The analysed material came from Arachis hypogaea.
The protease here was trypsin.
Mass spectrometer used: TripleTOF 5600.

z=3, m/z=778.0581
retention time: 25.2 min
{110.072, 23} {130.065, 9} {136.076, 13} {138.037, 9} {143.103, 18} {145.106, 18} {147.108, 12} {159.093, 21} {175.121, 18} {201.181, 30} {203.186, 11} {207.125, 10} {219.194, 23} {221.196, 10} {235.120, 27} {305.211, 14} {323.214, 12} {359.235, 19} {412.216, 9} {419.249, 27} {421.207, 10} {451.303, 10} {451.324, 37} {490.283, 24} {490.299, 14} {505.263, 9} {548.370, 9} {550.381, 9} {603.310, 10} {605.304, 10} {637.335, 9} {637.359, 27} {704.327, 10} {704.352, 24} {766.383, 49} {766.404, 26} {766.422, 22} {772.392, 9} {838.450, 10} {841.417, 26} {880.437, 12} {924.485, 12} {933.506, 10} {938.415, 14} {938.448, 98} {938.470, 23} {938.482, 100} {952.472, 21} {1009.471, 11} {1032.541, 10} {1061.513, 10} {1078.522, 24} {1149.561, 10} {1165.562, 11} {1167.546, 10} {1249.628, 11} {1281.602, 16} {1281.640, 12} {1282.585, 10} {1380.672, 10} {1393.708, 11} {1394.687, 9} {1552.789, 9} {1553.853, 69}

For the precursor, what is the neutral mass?
2331.152 Da, obtained as 3 × (m/z − 1.00728).

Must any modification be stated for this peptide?
Yes. Modification(s): an iTRAQ 8-plex tag on the N-terminus.

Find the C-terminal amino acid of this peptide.
The residue is arginine (R).

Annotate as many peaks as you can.
110.07 Imm-H; 159.09 Imm-W; 175.12 y1; 305.21 tag ion; 359.24 y3; 419.25 b1; 421.21 y7^2; 490.30 b2; 603.31 y5; 637.36 b3; 704.35 y6; 766.40 b4; 772.39 precursor-NH3^3; 841.42 y7; 924.49 a5; 938.47 y8; 952.47 b5; 1078.52 b7-H2O; 1149.56 b8-H2O; 1167.55 b8; 1281.60 b9; 1380.67 y13; 1394.69 b10

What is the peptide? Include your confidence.
[+304.2054]-NAFEWGSANIPHTEDAIR [very high]

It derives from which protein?
folate gamma-glutamyl hydrolase (Ahy_B08g092264, A0A444Y3F7), residues 177 to 194.